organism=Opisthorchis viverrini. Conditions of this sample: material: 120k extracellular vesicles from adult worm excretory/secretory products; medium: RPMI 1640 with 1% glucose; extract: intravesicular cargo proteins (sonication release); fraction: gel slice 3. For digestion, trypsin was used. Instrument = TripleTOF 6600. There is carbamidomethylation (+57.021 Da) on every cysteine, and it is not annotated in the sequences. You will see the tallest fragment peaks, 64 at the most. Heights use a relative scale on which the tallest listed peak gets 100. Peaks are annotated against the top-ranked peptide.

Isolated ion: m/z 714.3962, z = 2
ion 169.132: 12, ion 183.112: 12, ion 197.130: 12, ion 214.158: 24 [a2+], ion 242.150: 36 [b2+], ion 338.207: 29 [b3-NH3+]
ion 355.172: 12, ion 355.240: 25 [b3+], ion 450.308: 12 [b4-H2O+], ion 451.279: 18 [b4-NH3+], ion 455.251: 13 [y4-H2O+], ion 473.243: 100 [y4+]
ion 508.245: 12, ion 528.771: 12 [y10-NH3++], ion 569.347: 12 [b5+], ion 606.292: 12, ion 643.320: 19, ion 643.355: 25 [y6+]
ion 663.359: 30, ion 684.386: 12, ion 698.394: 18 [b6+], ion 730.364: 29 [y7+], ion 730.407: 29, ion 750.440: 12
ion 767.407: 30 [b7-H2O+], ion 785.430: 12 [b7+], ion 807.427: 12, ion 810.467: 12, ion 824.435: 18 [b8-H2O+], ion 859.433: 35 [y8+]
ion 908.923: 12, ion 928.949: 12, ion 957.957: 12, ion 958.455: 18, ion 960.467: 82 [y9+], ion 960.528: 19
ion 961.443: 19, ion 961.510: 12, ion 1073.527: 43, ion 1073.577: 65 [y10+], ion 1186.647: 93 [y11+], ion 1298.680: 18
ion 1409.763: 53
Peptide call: QILLTESGLPNSR
Probability: 0.99
Other possibilities: none found
Chemical formula: C61H106N18O21; Calculated monoisotopic mass: 1426.7780 Da; Mass error: -0.1 ppm; Order not shown by the fragments: Q1-I2, G8-L9, P10-R13